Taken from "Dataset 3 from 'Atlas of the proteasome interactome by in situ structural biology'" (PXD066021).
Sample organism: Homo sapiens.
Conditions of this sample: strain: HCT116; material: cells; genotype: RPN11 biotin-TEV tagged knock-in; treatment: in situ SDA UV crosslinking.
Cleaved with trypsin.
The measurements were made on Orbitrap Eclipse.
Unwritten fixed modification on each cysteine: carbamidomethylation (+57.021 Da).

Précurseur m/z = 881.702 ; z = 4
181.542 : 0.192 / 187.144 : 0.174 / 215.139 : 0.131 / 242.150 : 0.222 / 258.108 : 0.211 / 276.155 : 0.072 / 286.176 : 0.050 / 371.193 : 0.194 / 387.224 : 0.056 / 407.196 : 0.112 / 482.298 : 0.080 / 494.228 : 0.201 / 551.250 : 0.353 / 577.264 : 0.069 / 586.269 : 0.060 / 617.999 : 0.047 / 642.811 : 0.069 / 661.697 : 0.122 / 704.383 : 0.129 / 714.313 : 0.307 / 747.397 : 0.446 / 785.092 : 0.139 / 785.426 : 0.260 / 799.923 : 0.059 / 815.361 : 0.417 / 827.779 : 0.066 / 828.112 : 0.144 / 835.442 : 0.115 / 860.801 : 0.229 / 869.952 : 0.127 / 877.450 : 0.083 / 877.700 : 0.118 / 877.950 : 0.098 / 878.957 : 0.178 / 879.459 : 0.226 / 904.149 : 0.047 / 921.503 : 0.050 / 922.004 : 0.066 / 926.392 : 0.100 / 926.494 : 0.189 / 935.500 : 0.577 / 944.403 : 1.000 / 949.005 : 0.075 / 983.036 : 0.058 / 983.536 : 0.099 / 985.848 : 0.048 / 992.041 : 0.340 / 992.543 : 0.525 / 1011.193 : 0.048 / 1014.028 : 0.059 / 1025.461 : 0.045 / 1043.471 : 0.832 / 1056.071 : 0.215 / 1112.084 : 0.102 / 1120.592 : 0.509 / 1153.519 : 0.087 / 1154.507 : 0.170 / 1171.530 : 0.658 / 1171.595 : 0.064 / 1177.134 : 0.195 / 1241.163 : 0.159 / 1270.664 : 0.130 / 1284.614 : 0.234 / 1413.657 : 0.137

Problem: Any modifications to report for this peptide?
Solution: No, there is none to report.

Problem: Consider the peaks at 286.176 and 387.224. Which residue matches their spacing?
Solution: Delta = 101.048; match: threonine (T) (residue mass 101.048).

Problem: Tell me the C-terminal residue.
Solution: K (lysine).

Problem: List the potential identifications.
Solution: TLATIKEQNGDVKEAASILQELQVETYGSMEK [99%]

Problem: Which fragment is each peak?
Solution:
ion	m/z
a2+	187.14
b2+	215.14
internal-LQ	242.15
internal-EQ	258.11
y2+	276.16
b3+	286.18
internal-LQE	371.19
b4+	387.22
y3+	407.20
b5-H2O+	482.30
y4+	494.23
y5+	551.25
y10-H2O++	577.26
y10++	586.27
y11++	642.81
b19+++	661.70
b20+++	704.38
y6+	714.31
b21+++	747.40
b22+++	785.09
b22+++ 13C	785.43
b15++	799.92
y7+	815.36
b23+++	827.78
b23+++ 13C	828.11
b16++	835.44
b24+++	860.80
b17-H2O++	869.95
precursor-NH3++++	877.45
precursor-NH3++++ 13C	877.70
precursor-NH3++++ 13C2	877.95
b17++	878.96
b17++ 13C	879.46
y8-H2O+	926.39
b18-H2O++	926.49
b18++	935.50
y8+	944.40
b19-H2O++	983.04
b19-NH3++	983.54
b19++	992.04
b19++ 13C	992.54
y9-H2O+	1025.46
y9+	1043.47
b20++	1056.07
b21-NH3++	1112.08
b21++	1120.59
y10-H2O+	1153.52
y10-NH3+	1154.51
y10+	1171.53
b11+	1171.60
b22++	1177.13
b23++	1241.16
b12+	1270.66
y11+	1284.61
y12+	1413.66